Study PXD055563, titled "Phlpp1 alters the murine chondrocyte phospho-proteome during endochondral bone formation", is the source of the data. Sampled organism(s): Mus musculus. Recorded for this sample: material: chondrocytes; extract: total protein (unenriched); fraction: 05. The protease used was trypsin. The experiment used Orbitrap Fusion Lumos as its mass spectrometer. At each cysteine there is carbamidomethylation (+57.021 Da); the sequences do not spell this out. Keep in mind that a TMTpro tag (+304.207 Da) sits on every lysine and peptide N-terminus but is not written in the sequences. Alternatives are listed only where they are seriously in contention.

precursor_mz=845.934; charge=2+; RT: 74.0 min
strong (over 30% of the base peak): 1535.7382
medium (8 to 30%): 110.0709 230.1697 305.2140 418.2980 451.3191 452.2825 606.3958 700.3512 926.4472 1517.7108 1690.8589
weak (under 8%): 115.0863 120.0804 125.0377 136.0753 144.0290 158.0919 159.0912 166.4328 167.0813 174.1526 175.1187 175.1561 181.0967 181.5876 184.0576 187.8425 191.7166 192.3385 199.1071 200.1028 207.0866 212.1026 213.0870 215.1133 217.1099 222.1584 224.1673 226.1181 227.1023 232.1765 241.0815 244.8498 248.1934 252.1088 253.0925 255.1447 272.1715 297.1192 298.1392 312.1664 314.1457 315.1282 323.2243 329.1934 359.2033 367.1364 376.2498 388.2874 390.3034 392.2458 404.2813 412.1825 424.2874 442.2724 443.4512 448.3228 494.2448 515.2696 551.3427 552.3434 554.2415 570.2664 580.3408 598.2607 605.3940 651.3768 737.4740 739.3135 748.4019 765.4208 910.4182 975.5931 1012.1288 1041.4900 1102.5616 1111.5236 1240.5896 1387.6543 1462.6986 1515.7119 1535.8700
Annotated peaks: {"305.21": "whole tag", "700.35": "y6", "926.45": "y8", "452.28": "b1", "1690.86": "prec", "255.14": "y2-NH3", "175.12": "y1", "765.42": "b4", "120.08": "Imm-F", "424.29": "a1", "312.17": "y3-NH3", "580.34": "b2", "1111.52": "y10", "159.09": "Imm-W", "515.27": "y4", "412.18": "internal ANPE", "651.38": "b3", "315.13": "internal EAN", "272.17": "y2", "298.14": "internal PEA", "329.19": "y3", "297.12": "internal EAN-H2O", "552.34": "a2", "314.15": "internal QAN", "598.26": "internal PEANW", "158.09": "y1-NH3"}
Shortlist: {"FQANPEANWGPR": 0.99}
Chemical formula: C70[13C]7H112N20[15N]2O21
Theoretical neutral mass: 1689.8548 Da
Source protein: tRNA (guanine(26)-N(2))-dimethyltransferase (Trmt1, Q3TX08)
Measured neutral mass: 1689.853 Da
Order not fixed by the main ion series: P5-E6, A7-N8